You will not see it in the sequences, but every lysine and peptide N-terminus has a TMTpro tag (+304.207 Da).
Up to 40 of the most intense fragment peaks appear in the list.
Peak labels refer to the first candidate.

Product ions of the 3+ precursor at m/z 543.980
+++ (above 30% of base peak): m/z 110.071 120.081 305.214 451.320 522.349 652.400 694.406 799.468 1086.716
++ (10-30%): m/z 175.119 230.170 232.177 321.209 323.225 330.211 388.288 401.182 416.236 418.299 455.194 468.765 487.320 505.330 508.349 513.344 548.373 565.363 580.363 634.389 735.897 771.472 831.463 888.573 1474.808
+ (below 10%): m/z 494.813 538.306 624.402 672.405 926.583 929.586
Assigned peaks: 451.320 = y1, 580.363 = y2, 694.406 = y3, 831.463 = y4, 416.236 = y4++, 418.299 = b1, 505.330 = b2, 652.400 = b3, 799.468 = b4, 468.765 = b5++, 487.320 = b2-H2O, 634.389 = b3-H2O, 624.402 = a3, 771.472 = a4, 538.306 = p-NH3+++, 110.071 = imm. H, 120.081 = imm. F, 305.214 = intact tag
Shortlist:
1. ISFFHNEK (confidence 99%)
PTMs: only the fixed ones | Calculated mass: 1628.9172 Da | Explained intensity: 61% | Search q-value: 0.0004 | Precursor neutral mass: 1628.918 Da | Order not fixed by the main ion series: none

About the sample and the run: The sample is from Mus musculus. Conditions of this sample: strain: C57BL/6J; genotype: wild type; mixed in run: ages 6, 15, 24 and 30 months. Enzyme: trypsin. MS instrument: Orbitrap Fusion Lumos.